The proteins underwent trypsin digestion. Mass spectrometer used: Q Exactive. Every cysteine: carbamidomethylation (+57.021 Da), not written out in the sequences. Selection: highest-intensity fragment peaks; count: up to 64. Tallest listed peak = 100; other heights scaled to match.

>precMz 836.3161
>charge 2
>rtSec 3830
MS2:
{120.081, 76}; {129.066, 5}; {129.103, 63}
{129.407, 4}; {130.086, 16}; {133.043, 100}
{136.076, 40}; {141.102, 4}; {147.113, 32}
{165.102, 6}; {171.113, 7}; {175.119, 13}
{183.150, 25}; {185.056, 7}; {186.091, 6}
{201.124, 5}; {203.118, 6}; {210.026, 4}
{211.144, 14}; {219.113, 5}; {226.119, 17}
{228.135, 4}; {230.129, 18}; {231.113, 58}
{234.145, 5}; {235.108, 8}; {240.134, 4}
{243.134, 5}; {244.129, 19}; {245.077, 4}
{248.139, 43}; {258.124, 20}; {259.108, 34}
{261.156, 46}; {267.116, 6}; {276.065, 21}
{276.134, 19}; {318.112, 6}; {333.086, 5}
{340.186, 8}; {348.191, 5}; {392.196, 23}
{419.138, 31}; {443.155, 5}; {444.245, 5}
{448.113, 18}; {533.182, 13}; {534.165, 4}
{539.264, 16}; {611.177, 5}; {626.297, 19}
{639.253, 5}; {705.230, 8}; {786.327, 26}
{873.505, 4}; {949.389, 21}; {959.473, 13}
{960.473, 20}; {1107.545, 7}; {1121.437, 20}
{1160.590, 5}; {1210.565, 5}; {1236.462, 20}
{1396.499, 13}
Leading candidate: QFCDGDYCSFMNK (firm)
Molecular formula: C70H98N18O24S3 | Calculated mass: 1670.6163 Da | Bond coverage: 10 of 12 | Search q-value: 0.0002 | Order not fixed by the main ion series: Q1-F2, G5-D6
Peaks accounted for: 120.08: immonium F, 129.10: y1-H2O, 130.09: y1-NH3, 133.04: immonium C(cam), 136.08: immonium Y, 147.11: y1, 235.11: internal SF, 244.13: y2-NH3, 248.14: a2, 258.12: b2-H2O, 259.11: b2-NH3, 261.16: y2, 276.07: internal CD, 276.13: b2, 333.09: internal CDG, 392.20: y3, 419.14: b3-NH3, 448.11: internal CDGD, 533.18: b4-H2O, 534.17: b4-NH3, 539.26: y4, 626.30: y5, 705.23: b6-H2O, 786.33: y6, 949.39: y7, 1121.44: y9, 1236.46: y10, 1396.50: y11